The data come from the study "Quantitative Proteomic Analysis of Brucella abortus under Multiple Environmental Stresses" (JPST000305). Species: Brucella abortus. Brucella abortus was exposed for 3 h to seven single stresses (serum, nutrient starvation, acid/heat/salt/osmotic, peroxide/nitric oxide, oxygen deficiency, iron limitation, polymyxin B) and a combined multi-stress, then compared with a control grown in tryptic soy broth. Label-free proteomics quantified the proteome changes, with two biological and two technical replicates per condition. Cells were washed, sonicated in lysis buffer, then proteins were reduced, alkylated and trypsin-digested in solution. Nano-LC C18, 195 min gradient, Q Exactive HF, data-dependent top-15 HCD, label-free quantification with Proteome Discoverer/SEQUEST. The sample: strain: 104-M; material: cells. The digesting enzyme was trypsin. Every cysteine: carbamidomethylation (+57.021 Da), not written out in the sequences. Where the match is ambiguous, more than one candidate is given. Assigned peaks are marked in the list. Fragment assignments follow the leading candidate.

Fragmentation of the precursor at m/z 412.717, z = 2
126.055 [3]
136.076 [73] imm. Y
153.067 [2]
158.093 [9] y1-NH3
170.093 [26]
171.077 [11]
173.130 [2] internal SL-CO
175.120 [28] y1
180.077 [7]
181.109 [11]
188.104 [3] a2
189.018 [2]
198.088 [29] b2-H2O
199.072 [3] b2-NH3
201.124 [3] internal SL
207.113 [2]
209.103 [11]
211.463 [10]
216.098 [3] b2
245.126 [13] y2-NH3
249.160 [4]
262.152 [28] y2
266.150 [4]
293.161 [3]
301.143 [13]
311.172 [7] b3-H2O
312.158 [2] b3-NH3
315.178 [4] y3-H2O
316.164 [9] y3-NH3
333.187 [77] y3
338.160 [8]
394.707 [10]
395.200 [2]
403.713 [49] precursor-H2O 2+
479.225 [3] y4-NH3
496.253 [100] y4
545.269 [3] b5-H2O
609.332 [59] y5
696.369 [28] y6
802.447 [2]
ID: QSLYASR
Conf.: near certain
Modified residues: none